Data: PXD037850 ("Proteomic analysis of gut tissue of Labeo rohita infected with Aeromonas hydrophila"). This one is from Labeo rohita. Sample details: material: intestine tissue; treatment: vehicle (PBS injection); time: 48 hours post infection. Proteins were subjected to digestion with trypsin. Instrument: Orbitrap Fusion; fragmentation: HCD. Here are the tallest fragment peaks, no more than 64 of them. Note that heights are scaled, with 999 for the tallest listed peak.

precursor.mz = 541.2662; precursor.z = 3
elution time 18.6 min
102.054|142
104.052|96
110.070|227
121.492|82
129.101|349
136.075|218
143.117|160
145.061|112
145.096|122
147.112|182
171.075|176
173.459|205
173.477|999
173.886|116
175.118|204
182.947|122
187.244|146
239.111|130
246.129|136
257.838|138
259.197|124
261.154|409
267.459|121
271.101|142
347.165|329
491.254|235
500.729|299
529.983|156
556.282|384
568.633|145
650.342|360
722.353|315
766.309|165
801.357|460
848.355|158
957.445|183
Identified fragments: 104.052 -> Imm-M; 110.070 -> Imm-H; 129.101 -> y1-H2O; 147.112 -> y1; 239.111 -> b2; 556.282 -> y5; 722.353 -> b8; 801.357 -> y7; 957.445 -> y9
Matches:
1. THGVAQAGVNMGSQHK | fairly confident
Calculated mass: 1620.7791 Da
Backbone bonds with an ion: 6 of 15
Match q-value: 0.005
Stretches of unproven order: T1-H2, G3-A7, N10-M11, G12-H15